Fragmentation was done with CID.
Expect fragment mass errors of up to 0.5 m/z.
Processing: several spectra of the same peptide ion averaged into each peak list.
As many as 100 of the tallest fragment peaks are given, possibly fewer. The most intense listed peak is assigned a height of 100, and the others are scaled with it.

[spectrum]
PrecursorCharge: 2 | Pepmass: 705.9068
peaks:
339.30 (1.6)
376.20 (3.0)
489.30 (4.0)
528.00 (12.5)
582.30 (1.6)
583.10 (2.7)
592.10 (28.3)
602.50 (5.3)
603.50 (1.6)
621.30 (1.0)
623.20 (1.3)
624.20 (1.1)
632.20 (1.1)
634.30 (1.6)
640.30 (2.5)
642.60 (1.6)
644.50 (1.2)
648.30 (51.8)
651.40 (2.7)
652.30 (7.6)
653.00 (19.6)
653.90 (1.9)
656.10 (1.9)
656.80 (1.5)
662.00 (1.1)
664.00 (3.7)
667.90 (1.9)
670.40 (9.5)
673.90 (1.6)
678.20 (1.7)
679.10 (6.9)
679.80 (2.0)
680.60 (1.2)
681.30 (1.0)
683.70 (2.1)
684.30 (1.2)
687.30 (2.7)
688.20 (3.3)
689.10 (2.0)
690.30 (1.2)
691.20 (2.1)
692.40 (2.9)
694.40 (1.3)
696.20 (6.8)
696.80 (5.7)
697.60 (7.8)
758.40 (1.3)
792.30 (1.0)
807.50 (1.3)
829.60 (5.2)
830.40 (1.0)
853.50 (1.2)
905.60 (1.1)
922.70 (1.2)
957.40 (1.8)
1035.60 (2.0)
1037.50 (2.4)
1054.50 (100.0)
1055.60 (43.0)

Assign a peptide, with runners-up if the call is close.
* DLKPQNLLINSR 99%

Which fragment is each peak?
376.20 [y3], 489.30 [y4], 602.50 [y5], 829.60 [y7], 1054.50 [y9], 528.00 [y9++], 592.10 [y10++], 648.30 [y11++], 696.20 [b6], 1037.50 [y9-NH3], 603.50 [y5 iso1], 830.40 [y7 iso1], 1055.60 [y9 iso1]